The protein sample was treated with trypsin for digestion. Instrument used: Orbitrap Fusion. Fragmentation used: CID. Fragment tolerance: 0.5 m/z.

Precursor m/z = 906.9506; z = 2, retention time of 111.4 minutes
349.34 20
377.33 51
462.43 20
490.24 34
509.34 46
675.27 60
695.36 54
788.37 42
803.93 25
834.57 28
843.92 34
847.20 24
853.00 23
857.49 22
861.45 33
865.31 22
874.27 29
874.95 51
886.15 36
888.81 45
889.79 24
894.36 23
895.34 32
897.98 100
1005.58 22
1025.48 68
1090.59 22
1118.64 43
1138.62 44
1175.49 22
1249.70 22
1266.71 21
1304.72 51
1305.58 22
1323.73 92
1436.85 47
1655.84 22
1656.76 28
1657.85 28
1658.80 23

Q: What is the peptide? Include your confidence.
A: (+229.16)-FLGQIC(+57.02)GLGEC(+57.02)SSR
Conf.: secure

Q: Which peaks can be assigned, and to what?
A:
y3+ or a1+ 349.34
b1+ 377.33
a2+ 462.43
b2+ 490.24
y4+ 509.34
b4+ 675.27
y6+ 695.36
b5+ 788.37
y8+ 865.31
prec-H2O++ 897.98
b7+ 1005.58
y9+ 1025.48
b8+ 1118.64
y10+ 1138.62
b9+ 1175.49
y11-NH3+ 1249.70
y11+ 1266.71
b10+ 1304.72
b10+ isotope 1305.58
y12+ 1323.73
y13+ 1436.85

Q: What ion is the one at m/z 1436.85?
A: Peak at m/z 1436.85, assigned y13+: the last 13 residues (LGQICGLGECSSR), charge 1+.

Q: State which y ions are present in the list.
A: y4, y6, y8, y9, y10, y11, y12 and y13.

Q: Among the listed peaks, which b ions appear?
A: b1, b2, b4, b5, b7, b8, b9 and b10.